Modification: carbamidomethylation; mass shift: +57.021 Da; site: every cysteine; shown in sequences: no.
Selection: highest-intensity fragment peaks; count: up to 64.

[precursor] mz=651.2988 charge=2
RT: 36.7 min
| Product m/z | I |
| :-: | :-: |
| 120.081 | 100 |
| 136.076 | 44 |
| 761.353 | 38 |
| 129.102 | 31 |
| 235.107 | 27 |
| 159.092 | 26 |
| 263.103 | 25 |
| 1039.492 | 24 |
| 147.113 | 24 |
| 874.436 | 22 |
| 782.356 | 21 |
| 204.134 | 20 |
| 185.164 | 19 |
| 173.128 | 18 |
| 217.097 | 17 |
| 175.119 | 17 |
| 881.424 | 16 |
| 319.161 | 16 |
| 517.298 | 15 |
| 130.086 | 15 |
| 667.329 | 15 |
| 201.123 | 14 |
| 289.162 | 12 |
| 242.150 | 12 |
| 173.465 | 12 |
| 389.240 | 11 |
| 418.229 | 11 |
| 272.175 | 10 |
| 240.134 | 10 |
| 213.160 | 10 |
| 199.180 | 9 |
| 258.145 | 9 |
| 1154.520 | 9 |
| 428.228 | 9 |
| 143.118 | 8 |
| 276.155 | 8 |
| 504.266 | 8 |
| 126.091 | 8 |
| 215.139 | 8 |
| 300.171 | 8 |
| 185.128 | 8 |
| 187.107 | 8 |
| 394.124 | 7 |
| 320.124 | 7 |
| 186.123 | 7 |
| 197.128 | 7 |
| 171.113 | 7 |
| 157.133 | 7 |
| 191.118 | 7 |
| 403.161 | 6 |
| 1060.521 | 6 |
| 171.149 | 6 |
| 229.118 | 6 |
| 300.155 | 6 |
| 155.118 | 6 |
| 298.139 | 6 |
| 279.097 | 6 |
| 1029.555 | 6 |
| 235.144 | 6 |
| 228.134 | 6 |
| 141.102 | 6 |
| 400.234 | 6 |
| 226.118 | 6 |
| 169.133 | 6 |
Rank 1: FDGTVDYDLEK
Probability: 99%
Calculated monoisotopic mass: 1300.5823 Da | Precursor mass error: +0.6 ppm | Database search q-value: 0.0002 | Residues the ladder does not order: none
Peaks accounted for: {"Imm-F": 120.081, "Imm-Y": 136.076, "y1-H2O": 129.102, "a2": 235.107, "b2": 263.103, "y9": 1039.492, "y1": 147.113, "y6": 782.356, "int(TV-CO)": 173.128, "y7": 881.424, "y1-NH3": 130.086, "y5": 667.329, "int(TV)": 201.123, "y3": 389.240, "y2-H2O": 258.145, "y10": 1154.520, "y2": 276.155, "y4": 504.266, "int(DYD)": 394.124, "b3": 320.124, "b4-H2O": 403.161, "int(DL)": 229.118, "int(DY)": 279.097}

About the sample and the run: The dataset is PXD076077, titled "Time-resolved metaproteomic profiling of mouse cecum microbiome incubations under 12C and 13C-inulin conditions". Protein cleavage by trypsin. These are HCD spectra acquired on Orbitrap Fusion.